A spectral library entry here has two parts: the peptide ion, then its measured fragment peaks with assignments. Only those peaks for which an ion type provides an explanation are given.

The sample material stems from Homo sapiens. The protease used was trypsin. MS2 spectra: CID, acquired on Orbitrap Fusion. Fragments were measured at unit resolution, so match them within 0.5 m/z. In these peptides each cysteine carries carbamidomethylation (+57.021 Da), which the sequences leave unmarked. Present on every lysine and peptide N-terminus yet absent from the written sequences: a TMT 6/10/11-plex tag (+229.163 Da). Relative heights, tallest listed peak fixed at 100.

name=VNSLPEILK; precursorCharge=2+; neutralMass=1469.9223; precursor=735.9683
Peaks
376.35:24 y1+
489.37:14 y2+
530.31:27 b3+
602.45:17 y3+
615.39:25 a4+
625.59:14 b4-H2O+
643.40:50 b4+
714.44:16 y4-NH3+
723.48:17 b5-NH3+
828.76:100 y5+
869.63:18 b6+
END
How sure: almost certain

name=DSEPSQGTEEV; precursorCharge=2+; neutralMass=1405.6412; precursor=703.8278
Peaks
229.29:8 y2-H2O+
376.28:8 y3+
516.23:8 y5-H2O+
534.35:18 y5+
561.16:100 b3+
562.05:13 b3+ isotope
662.31:19 y6+
663.34:9 y6+ isotope
695.02:82 precursor-H2O++
745.27:24 b5+
846.44:80 y8+
873.13:42 b6+
END
How sure: almost certain

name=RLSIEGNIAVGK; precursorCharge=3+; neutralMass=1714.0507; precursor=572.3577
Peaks
376.43:18 y1+
415.09:15 b5++
433.39:44 y2+
500.51:74 b7++
532.43:41 y3+
557.18:100 b8++
592.58:70 b9++
603.38:36 y4+
604.42:10 y4+ isotope
642.08:28 b10++
698.45:10 y5-H2O+
716.42:11 y5+
END
How sure: almost certain

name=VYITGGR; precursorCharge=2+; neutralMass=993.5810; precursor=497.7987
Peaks
301.29:24 a1+
329.30:35 b1+
486.12:52 y5-NH3+
487.19:21 y5-NH3+ isotope
488.86:100 precursor-H2O++
492.05:91 b2+
605.34:37 b3+
666.28:65 y6+
706.28:26 b4+
763.35:15 b5+
820.27:34 b6+
END
How sure: almost certain

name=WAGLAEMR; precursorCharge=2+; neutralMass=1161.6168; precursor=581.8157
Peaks
175.24:4 y1+
289.13:7 y2-NH3+
306.15:61 y2+
388.22:3 a1+
416.24:12 b1+
487.26:9 b2+
544.34:4 b3+
572.95:21 precursor-H2O++
657.33:15 b4+
676.19:10 y6+
728.41:21 b5+
747.22:21 y7+
748.23:5 y7+ isotope
829.34:7 a6+
857.29:100 b6+
858.32:17 b6+ isotope
988.24:11 b7+
END
How sure: almost certain